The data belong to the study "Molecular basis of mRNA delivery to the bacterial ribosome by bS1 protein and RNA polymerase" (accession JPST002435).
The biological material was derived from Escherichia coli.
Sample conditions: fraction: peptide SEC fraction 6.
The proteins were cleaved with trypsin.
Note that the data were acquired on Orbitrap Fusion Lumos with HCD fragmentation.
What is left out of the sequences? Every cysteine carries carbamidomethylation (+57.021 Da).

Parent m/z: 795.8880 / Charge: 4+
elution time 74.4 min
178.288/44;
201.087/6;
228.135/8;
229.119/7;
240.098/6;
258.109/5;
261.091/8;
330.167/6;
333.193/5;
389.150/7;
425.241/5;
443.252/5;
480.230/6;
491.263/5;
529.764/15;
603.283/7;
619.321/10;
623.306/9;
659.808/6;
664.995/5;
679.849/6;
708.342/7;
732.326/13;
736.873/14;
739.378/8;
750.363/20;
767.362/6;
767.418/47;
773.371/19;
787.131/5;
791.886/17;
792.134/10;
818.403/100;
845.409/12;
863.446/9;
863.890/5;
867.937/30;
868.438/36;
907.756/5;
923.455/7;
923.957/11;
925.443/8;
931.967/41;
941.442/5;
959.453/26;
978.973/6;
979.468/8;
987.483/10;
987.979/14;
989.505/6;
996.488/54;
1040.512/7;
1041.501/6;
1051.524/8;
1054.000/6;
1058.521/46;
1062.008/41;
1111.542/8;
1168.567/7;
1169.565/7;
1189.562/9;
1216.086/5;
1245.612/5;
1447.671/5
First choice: LDTLCELNVMEQVYNLGHSTIMQSAWK
ID confidence: 0.99
Elemental formula: C138H218N36O44S3 | Calculated mass: 3179.5090 Da | Precursor mass error: +4.4 ppm | Backbone bonds with an ion: 21 of 26 | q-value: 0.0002 | Protein match: Carbonic anhydrase 2 (can, P61517) | Protein's organism: Escherichia coli
Labelled peaks:
| m/z | ion |
|---|---|
| 818.403 | y14++ |
| 996.488 | y17++ |
| 1058.521 | b9 |
| 931.967 | y16++ |
| 1062.008 | y18++ |
| 868.438 | y15++ 13C |
| 867.937 | y15++ |
| 959.453 | b8 |
| 750.363 | y6 |
| 736.873 | y13++ |
| 987.979 | y17-NH3++ |
| 732.326 | b6 |
| 845.409 | b7 |
| 923.957 | y16-NH3++ 13C |
| 619.321 | y5 |
| 987.483 | y17-H2O++ |
| 1189.562 | b10 |
| 863.446 | y7 |
| 623.306 | y11++ |
| 261.091 | int(ME) |
| 1051.524 | y9 |
| 228.135 | int(LN) |
| 1111.542 | y19++ |
| 1040.512 | b9-H2O |
| 1168.567 | y20++ |
| 389.150 | int(MEQ) |
| 708.342 | y18+++ |
| 923.455 | y16-NH3++ |
| 603.283 | b5 |
| 229.119 | b2 |
| 330.167 | b3 |
| 1041.501 | b9-NH3 |
| 240.098 | int(EQ-H2O) |
| 679.849 | y12++ |
| 491.263 | y4 |
| 1245.612 | y11 |
| 258.109 | int(EQ) |
| 443.252 | b4 |
| 941.442 | b8-H2O |
| 425.241 | b4-H2O |
| 333.193 | y2 |
| 1216.086 | b21++ |